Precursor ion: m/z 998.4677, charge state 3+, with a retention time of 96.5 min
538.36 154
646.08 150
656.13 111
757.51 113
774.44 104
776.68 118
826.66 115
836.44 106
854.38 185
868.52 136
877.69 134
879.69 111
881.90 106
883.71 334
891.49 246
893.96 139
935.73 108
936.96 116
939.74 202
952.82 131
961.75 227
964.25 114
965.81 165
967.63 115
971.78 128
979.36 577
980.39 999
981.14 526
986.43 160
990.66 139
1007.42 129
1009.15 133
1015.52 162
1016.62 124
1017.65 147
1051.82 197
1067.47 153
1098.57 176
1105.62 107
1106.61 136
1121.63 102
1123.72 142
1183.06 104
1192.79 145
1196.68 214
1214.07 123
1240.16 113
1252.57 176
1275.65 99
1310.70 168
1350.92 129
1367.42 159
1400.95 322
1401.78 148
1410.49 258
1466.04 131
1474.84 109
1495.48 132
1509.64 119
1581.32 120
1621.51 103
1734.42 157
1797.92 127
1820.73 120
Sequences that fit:
* IEQGDDVEIVDDVAEAVESGQ[Deamidated]EEFTIR: 0.40
Observed mass: 2992.381 Da
Marked peaks: 980.39: y(8), 1067.47: y(9), 1196.68: y(10), 757.51: b(7), 1098.57: b(10), 1797.92: b(17), 964.25: b(18)++, 1007.42: b(19)++, 1410.49: b(26)++, 1400.95: b(26)-H2O++

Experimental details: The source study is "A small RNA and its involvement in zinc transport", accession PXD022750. The biological material was derived from Haloferax volcanii. Recorded for this sample: strain: H66; genotype: wild type; material: cells; extract: cytosolic fraction; medium: Hv-Ca medium with uracil; time: exponential phase (OD650 0.6-0.74). Proteolytic enzyme: trypsin. Which instrument and fragmentation? LTQ Orbitrap Velos and CID. Fragment tolerance: 0.5 m/z.